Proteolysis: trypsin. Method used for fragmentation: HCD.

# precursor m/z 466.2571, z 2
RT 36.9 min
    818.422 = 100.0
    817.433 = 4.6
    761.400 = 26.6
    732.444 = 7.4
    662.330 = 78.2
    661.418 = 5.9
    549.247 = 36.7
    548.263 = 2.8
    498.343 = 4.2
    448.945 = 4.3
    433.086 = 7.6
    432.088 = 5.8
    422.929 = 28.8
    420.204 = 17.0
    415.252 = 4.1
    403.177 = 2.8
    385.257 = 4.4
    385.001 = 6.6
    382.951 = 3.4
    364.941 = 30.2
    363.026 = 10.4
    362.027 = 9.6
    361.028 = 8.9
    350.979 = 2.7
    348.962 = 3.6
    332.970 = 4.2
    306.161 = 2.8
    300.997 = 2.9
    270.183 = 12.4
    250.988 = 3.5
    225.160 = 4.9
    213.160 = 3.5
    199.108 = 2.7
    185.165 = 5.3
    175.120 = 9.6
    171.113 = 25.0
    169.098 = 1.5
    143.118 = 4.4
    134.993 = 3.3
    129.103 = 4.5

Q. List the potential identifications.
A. IGVLQ(+0.98)NMR
Confidence in the match: 0.99

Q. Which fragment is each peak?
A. a2 at 143.12; b2 at 171.11; y1 at 175.12; internal VL-CO at 185.17; internal VL at 213.16; b3 at 270.18; y2 at 306.16; y3-NH3 at 403.18; y3 at 420.20; y4 at 549.25; y5 at 662.33; y6 at 761.40; y7 at 818.42

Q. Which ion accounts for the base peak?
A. Assignment for m/z 818.422: y7, i.e. the last 7 residues (GVLQNMR), charge 1+.

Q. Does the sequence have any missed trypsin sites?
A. Zero missed sites.

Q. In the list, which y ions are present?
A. y1, y2, y3, y4, y5, y6 and y7.